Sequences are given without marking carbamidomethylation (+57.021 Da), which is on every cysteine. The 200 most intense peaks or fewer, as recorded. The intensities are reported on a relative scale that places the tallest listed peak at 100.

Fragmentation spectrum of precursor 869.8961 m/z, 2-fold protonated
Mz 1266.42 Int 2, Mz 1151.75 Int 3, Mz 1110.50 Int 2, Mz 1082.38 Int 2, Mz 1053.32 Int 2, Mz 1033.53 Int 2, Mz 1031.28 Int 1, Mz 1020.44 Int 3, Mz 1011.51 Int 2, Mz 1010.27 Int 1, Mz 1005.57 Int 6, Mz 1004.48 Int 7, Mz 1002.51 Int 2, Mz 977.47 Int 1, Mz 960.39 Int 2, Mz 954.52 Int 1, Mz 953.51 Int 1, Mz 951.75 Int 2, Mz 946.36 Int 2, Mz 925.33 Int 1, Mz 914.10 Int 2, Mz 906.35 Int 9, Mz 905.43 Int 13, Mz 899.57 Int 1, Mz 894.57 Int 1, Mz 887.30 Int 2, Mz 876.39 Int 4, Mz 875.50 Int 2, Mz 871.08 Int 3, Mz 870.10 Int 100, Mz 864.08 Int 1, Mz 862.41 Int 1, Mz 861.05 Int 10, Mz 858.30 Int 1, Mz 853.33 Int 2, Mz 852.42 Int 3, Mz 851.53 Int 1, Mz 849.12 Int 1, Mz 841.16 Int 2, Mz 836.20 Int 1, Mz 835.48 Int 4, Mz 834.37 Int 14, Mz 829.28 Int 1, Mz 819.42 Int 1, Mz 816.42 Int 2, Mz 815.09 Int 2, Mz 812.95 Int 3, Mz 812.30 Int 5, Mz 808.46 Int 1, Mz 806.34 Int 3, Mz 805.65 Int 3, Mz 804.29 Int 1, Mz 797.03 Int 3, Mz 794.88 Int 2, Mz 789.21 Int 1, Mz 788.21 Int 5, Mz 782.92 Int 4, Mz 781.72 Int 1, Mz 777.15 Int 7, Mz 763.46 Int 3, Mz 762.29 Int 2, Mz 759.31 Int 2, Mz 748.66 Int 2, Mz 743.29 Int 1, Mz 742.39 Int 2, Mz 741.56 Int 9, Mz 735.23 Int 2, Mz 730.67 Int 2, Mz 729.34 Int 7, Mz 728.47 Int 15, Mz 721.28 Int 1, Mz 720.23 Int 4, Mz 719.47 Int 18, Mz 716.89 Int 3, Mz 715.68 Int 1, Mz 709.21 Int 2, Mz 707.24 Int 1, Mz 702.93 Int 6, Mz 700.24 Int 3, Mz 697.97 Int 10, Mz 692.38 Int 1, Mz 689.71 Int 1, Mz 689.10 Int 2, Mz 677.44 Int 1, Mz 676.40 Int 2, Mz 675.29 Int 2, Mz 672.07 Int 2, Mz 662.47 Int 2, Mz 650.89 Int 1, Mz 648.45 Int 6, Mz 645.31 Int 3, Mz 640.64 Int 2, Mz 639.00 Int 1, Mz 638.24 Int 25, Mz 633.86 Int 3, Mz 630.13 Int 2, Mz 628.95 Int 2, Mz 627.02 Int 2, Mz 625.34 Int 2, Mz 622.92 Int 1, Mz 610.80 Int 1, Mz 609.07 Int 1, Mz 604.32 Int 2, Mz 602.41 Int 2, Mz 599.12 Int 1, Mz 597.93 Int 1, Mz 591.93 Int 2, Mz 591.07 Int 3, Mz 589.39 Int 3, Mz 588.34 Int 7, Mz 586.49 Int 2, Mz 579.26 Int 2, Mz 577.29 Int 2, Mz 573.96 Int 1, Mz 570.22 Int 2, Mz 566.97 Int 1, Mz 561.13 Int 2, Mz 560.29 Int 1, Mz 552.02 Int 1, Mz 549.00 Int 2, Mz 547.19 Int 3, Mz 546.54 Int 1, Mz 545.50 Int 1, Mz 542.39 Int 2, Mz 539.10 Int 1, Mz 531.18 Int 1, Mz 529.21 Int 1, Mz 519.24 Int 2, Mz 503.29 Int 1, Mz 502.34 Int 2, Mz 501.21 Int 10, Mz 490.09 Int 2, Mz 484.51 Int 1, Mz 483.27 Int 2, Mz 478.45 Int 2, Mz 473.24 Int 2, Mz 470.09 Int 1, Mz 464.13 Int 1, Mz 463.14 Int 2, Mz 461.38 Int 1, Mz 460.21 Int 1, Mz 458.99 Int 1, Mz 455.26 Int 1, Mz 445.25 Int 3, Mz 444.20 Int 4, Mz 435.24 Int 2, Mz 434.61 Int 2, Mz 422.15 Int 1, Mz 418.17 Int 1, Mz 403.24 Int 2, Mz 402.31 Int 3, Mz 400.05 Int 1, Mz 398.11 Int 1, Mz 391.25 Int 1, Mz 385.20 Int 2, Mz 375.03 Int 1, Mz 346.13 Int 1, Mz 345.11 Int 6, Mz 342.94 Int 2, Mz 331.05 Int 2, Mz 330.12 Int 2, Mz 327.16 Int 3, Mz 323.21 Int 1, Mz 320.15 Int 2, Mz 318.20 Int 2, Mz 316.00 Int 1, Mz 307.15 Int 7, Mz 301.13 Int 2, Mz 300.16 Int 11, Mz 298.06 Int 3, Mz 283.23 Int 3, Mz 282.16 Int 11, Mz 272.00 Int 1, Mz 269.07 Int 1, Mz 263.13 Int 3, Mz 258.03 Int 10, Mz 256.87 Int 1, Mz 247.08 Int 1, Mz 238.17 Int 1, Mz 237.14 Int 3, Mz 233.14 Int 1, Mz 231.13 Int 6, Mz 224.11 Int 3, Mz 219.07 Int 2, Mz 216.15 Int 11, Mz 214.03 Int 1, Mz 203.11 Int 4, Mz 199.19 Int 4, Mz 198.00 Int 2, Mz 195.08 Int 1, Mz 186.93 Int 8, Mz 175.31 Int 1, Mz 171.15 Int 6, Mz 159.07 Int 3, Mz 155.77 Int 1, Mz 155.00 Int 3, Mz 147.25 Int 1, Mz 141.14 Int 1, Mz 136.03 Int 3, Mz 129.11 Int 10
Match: DAASKDFVADAFGHCK, 99%
Calculated mass: 1737.7781 Da | Mass error: -0.2 ppm | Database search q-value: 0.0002 | Protein: Catalase (HKX05_19820, A0A7Y7QYC4) | Residues: 649-664 | Measured neutral mass: 1737.778 Da | Residues the ladder does not order: D1-A2, A9-D10, A11-F12, C15-K16
Annotation:
y_2 +CK: 307.15
y_3 +H: 444.20
y_4 +G: 501.21
y_6 +AF: 719.47
y_8 +AD: 905.43
y_9 +V: 1004.48
y_11^2+ +DF: 633.86
y_12^2+ +K: 697.97
y_13^2+ +S: 741.56
b_2 +DA: 186.93
b_3 +A: 258.03
b_4 +S: 345.11
b_5 +K: 473.24
b_6 +D: 588.34
b_10: 1020.44
y_1-18: 129.11
b_4-18: 327.16
b_5-18: 455.26
b_6-18: 570.22
b_8-18: 816.42
b_10-18: 1002.51
a_2: 159.07
a_6: 560.29
y_7 or b_8: 834.37
precursor-18^2+: 861.05
y_4 M+1: 502.34
b_6 M+1: 589.39
y_8 M+1: 906.35

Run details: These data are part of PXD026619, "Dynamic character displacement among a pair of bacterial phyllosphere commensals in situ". Organisms in this study: Rhizobium sp. Leaf68 and Sphingomonas sp. Leaf257. The sample was digested using trypsin. Precursors were fragmented using HCD; instrument: Orbitrap Fusion. Fragment m/z values are accurate only to about 0.5.